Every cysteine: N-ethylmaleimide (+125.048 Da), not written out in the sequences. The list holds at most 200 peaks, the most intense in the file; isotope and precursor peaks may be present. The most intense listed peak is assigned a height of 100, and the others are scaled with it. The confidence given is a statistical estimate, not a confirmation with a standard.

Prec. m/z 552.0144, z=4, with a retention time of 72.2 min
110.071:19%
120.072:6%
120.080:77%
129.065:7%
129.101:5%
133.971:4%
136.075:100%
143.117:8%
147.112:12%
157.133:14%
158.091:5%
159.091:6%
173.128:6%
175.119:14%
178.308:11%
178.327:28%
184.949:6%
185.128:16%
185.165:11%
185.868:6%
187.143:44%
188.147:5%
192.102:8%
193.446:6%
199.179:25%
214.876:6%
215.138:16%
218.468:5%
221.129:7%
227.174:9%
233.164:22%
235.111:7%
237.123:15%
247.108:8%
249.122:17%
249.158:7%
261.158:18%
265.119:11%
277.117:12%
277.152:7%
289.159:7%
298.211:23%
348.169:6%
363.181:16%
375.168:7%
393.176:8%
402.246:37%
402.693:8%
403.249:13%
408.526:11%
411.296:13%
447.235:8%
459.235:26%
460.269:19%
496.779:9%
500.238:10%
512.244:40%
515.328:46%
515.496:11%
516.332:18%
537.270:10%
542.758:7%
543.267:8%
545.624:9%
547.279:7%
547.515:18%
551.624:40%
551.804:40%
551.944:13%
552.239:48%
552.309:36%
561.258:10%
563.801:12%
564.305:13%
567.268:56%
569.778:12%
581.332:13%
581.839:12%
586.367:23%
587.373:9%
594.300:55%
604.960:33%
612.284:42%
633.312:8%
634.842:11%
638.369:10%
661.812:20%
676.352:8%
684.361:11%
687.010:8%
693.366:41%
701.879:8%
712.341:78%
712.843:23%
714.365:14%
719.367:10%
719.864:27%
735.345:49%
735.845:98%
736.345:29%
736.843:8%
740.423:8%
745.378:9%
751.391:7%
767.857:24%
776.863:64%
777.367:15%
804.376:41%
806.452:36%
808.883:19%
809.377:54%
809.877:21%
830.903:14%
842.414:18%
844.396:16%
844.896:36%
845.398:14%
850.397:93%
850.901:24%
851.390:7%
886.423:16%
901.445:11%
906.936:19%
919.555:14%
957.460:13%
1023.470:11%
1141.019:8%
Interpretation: GAYTLFETVAEHSDALHGMR 99%
PTMs: none | Molecular formula: C96H145N27O31S | Monoisotopic mass: 2204.0321 Da | Precursor error: -1.6 ppm | Explained intensity: 35% | Cleavages seen: 14 of 19 | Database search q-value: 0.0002 | Order taken from the database: G1-A2, A10-E11, S13-D14, A15-L16, G18-M19
Assigned peaks:
imm Y 136.075
y15++ 850.397
y13++ 712.341
imm F 120.080
y14++ 776.863
y15+++ 567.268
y11++ 612.284
y9++ 512.244
y16+++ 604.960
y14-H2O++ 767.857
y15++ isotope 850.901
y13++ isotope 712.843
y12++ 661.812
y16++ 906.936
imm H 110.071
p-H2O++++ 547.515
y8+ 886.423
y3+ 363.181
b16-H2O++ 844.396
y14++ isotope 777.367
y1+ 175.119
y17++ 957.460
y9+ 1023.470
y6+ 684.361
y11+++ 408.526
y4+ 500.238
b4+ 393.176
b4-H2O+ 375.168
b2+ 129.065
y1-NH3+ 158.091
Another precursor seems to contribute: ALILVGGFGTR, charge 2, m/z 552.33; its peaks: b2+ 185.128, b3+ 298.211, b4+ 411.296, y6+ 594.300, y7+ 693.366, y8+ 806.452

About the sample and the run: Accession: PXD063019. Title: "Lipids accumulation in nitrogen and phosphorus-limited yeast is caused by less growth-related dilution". Species listed for the study: Yarrowia lipolytica and Rhodotorula toruloides. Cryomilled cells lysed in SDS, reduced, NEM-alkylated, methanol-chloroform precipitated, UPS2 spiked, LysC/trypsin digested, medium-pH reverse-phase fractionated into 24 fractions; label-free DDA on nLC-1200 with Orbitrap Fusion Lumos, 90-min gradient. Sample details: strain: IFO0880; material: cells; method: label-free data-dependent acquisition, Orbitrap Fusion Lumos. The peptides result from digestion with trypsin. Precursors were fragmented using HCD.